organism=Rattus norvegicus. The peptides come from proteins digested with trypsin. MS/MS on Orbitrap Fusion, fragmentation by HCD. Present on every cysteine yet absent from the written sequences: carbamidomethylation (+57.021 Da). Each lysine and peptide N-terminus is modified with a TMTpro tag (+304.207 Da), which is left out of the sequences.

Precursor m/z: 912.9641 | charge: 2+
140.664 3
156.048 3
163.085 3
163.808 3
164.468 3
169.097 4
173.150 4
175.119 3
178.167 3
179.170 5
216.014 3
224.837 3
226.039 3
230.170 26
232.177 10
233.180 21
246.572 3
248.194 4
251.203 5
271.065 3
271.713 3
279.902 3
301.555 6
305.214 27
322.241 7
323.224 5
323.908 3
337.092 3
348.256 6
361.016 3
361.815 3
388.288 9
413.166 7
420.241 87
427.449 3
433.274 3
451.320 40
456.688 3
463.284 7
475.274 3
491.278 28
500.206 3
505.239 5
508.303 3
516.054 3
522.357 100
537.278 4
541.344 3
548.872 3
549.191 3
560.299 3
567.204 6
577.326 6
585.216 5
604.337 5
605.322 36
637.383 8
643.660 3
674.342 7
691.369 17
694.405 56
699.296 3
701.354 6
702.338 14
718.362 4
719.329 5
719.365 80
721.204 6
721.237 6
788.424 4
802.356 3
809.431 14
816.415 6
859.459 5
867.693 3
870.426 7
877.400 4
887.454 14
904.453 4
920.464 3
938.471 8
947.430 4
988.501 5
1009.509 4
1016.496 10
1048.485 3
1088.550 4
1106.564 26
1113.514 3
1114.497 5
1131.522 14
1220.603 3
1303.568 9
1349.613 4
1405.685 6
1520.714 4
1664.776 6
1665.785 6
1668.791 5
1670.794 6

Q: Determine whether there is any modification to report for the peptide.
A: None to report.

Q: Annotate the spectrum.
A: 169.097 internal PA, 305.214 whole tag, 413.166 internal PAED, 420.241 b1, 451.320 y1, 463.284 a2, 491.278 b2, 522.357 y2, 577.326 a3, 585.216 internal PAEDGD, 605.322 b3, 637.383 y3, 691.369 a4, 694.405 y4, 701.354 b4-H2O, 702.338 b4-NH3, 719.365 b4, 788.424 a5, 809.431 y5, 816.415 b5, 859.459 a6, 870.426 b6-NH3, 887.454 b6, 904.453 precursor-NH3²⁺, 920.464 y6-H2O, 938.471 y6, 988.501 a7, 1009.509 y7, 1016.496 b7, 1088.550 y8-H2O, 1106.564 y8, 1113.514 b8-H2O, 1114.497 b8-NH3, 1131.522 b8, 1220.603 y9, 1303.568 b10, 1405.685 y11

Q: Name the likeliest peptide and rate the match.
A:
1. DANNPAEDGDAK, probability 0.99

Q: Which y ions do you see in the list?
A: y1, y2, y3, y4, y5, y6, y7, y8, y9 and y11.

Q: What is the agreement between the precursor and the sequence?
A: The theoretical m/z is 912.9646, which gives an error of -0.6 ppm.

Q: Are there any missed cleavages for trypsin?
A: None were missed.